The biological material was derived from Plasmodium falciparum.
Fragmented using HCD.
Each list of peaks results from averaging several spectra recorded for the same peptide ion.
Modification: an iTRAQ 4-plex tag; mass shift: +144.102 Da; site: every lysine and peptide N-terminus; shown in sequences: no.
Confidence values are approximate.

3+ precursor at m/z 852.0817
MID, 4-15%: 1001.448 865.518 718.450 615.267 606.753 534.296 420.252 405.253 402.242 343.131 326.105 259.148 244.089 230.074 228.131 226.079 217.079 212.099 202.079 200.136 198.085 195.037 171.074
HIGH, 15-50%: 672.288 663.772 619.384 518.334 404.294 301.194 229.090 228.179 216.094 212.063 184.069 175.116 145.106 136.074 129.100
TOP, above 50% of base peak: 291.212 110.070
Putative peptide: RDNENNNNNNMNTFVTNIK
Confidence in the match: 0.99
Runners-up: none close
Mods: only the fixed ones; Elemental formula: C98[13C]6H168N34[15N]2O37S; Theoretical neutral mass: 2553.2234 Da; Bond coverage: 9 of 18
Peak assignments: intact tag = 145.106, y1 = 291.212, y4-18^2 = 301.194, int NNN = 343.131, y2 = 404.294, y3 = 518.334, b9-17^2 = 606.753, b9^2 = 615.267, y4 = 619.384, b10-17^2 = 663.772, b10^2 = 672.288, y5 = 718.450, y6 = 865.518, b7 = 1001.448